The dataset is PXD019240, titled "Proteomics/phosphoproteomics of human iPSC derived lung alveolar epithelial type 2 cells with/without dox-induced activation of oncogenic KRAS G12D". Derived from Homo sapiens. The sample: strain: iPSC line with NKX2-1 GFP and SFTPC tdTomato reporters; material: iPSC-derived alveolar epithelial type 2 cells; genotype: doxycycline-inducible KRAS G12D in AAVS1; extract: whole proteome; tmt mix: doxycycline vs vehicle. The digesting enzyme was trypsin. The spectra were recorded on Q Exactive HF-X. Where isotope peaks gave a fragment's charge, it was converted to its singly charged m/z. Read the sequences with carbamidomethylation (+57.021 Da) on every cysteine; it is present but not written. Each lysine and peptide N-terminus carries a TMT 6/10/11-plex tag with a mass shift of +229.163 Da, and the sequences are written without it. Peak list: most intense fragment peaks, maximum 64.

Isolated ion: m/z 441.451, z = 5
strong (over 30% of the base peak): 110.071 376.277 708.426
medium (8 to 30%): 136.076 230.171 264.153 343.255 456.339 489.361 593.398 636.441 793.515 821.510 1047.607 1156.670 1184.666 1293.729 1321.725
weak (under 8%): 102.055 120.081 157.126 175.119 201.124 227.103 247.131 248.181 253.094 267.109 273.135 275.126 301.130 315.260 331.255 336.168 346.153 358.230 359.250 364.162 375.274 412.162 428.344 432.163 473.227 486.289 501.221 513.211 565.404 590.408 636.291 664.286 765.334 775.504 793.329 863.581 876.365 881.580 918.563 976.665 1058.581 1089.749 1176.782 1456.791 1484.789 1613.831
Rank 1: LIHDLPEHHYETLK
Certainty: secure
Modifications: only the fixed ones
Molecular formula: C96[13C]8H161N23[15N]2O27
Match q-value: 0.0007
Protein match: Rho GTPase-activating protein 21 (ARHGAP21, Q5T5U3)
Organism: Homo sapiens
Measured neutral mass: 2202.219 Da
Ions assigned: 102.055 -> immonium E | 110.071 -> immonium H | 136.076 -> immonium Y | 227.103 -> internal PE | 230.171 -> tag ion | 247.131 -> internal HH-CO | 253.094 -> internal HD | 267.109 -> internal EH | 273.135 -> internal HY-CO | 275.126 -> internal HH | 301.130 -> internal HY | 315.260 -> a1 | 343.255 -> b1 | 346.153 -> internal PEH-H2O | 359.250 -> y1-NH3 | 364.162 -> internal PEH | 376.277 -> y1 | 428.344 -> a2 | 456.339 -> b2 | 489.361 -> y2 | 501.221 -> internal PEHH | 565.404 -> a3 | 590.408 -> y3 | 593.398 -> b3 | 664.286 -> internal PEHHY | 708.426 -> b4 | 793.329 -> internal PEHHYE | 793.515 -> a5 | 821.510 -> b5 | 918.563 -> b6 | 1047.607 -> b7 | 1156.670 -> a8 | 1184.666 -> b8 | 1293.729 -> a9 | 1321.725 -> b9 | 1456.791 -> a10 | 1484.789 -> b10 | 1613.831 -> b11